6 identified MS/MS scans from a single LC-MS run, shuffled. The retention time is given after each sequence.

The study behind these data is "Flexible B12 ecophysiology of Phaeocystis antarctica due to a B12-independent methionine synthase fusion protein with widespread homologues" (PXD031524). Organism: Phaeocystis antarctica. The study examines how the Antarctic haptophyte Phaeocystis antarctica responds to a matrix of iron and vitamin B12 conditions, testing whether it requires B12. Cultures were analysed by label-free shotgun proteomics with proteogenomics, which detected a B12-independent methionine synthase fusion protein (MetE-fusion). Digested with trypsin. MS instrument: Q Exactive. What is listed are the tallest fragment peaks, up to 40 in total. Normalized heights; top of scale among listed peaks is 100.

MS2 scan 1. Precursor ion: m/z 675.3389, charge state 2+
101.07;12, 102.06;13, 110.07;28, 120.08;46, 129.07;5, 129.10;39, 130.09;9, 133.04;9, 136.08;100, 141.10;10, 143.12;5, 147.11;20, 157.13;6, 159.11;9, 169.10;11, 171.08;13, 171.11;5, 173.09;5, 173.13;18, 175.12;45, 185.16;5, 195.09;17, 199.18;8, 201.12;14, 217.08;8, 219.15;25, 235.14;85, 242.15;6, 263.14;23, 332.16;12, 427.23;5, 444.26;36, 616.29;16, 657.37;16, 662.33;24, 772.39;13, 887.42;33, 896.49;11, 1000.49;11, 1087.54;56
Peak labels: 175.12 y1, 444.26 y4, 657.37 y6, 772.39 y7, 887.42 y8, 1000.49 y9, 1087.54 y10, 263.14 b2, 427.23 y4-NH3, 332.16 b3-H2O, 235.14 a2, 141.10 PA-CO internal, 169.10 PA internal, 173.09 AT internal, 173.13 SI-CO internal, 201.12 SI internal, 136.08 immonium Y
Candidate sequences:
* YVSIDDNVPATR (99%)
Elution time: 37.9 minutes

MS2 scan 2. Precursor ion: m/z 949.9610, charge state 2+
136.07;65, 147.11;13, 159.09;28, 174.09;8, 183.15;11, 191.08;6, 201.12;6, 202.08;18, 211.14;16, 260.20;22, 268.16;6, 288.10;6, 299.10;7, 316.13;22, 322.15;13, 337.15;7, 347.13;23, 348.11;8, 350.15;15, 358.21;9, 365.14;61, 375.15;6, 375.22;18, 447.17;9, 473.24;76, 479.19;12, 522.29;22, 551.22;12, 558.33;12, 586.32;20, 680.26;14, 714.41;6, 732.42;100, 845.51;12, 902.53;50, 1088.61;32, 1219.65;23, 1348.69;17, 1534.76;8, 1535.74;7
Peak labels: 147.11 y1, 260.20 y2, 375.22 y3, 522.29 y4, 732.42 y6, 845.51 y7, 902.53 y8, 1088.61 y9, 1219.65 y10, 1348.69 y11, 1534.76 y12, 202.08 b2, 365.14 b3, 551.22 b4, 680.26 b5, 714.41 y6-H2O, 347.13 b3-H2O, 348.11 b3-NH3, 174.09 a2, 337.15 a3, 183.15 LP-CO internal, 211.14 LP internal, 268.16 GLP internal, 316.13 WE internal, 322.15 YW-CO internal, 350.15 YW internal, 358.21 PLF internal, 375.15 MWG internal, 447.17 WEM internal, 473.24 PLFD internal, 479.19 YWE internal, 586.32 PLFDI internal, 136.07 immonium Y, 159.09 immonium W
Candidate sequences:
* NSYWEMWGLPLFDIK (99%)
Elution time: 115.5 minutes

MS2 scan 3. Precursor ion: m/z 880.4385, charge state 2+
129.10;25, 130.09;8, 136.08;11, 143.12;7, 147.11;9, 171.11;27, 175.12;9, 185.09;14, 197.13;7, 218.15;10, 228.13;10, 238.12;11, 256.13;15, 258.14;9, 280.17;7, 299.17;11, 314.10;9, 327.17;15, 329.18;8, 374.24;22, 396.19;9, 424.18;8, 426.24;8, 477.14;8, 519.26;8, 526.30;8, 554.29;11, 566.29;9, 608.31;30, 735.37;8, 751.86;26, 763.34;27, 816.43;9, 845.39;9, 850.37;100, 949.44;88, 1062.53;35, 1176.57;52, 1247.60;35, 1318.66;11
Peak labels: 147.11 y1, 218.15 y2, 374.24 y4, 763.34 y8, 850.37 y9, 949.44 y10, 1062.53 y11, 1176.57 y12, 1247.60 y13, 751.86 y16 2+, 171.11 b2, 258.14 b3, 129.10 y1-H2O, 130.09 y1-NH3, 566.29 b7-H2O, 143.12 a2, 185.09 SP internal, 228.13 NL internal, 238.12 PSA-H2O internal, 256.13 PSA internal, 299.17 ANL internal, 327.17 PSAA internal, 554.29 PSAANL internal
Candidate sequences:
* GLSPSAANLVSGGC[+57.0215]DGVAK (99%)
Elution time: 50.2 minutes

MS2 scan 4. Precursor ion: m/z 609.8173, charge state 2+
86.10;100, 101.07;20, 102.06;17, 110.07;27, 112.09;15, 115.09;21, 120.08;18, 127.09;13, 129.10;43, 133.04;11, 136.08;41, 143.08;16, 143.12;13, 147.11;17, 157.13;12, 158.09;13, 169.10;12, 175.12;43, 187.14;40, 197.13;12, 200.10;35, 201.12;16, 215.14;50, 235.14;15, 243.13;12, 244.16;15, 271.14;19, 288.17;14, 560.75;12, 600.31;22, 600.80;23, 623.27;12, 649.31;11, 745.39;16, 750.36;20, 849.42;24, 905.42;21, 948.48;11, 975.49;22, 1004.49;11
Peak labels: 175.12 y1, 649.31 y6, 750.36 y7, 849.42 y8, 948.48 y9, 143.08 b2, 200.10 b3, 271.14 b4, 158.09 y1-NH3, 115.09 a2, 600.80 prec-H2O 2+, 112.09 immonium R-NH3, 133.04 immonium C(cam)
Candidate sequences:
* AAGAVVTGVC[+57.0215]SAR (99%)
Elution time: 27.9 minutes

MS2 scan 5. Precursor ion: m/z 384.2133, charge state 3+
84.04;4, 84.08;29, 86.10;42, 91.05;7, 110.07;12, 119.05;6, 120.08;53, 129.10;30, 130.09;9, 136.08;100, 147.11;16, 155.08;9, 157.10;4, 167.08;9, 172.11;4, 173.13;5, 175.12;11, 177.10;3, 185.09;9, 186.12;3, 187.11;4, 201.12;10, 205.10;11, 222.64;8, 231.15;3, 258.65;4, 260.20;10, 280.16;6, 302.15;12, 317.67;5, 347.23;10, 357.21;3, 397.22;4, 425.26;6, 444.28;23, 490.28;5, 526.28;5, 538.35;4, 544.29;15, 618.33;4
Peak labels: 147.11 y1, 260.20 y2, 347.23 y3, 444.28 y4, 222.64 y4 2+, 397.22 b5, 544.29 b6, 129.10 y1-H2O, 130.09 y1-NH3, 526.28 b6-H2O, 155.08 PG internal, 157.10 PS-CO internal, 167.08 PS-H2O internal, 173.13 SL-CO internal, 177.10 GF-CO internal, 185.09 PS internal, 186.12 GK internal, 201.12 SL internal, 205.10 GF internal, 302.15 PGF internal, 84.08 immonium K-NH3, 86.10 immonium L/I, 120.08 immonium F, 136.08 immonium Y
Candidate sequences:
* GGKPGFYPSLK (99%)
Elution time: 38.5 minutes

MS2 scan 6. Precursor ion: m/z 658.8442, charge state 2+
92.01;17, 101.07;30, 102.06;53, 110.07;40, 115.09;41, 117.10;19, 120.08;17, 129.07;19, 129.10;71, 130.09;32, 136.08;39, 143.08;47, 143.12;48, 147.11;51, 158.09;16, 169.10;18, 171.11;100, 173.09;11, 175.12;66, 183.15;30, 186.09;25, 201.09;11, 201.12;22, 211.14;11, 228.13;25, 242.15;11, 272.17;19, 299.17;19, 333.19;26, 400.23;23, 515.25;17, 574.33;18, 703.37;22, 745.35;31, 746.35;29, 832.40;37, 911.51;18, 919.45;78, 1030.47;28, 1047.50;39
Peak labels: 175.12 y1, 333.19 y3, 574.33 y5, 703.37 y6, 919.45 y8, 1047.50 y9, 171.11 b2, 158.09 y1-NH3, 1030.47 y9-NH3, 515.25 y9-H2O 2+, 143.12 a2, 299.17 AVQ internal, 101.07 immonium Q, 102.06 immonium E
Candidate sequences:
* VAVQSEELQSAR (99%)
Elution time: 28.1 minutes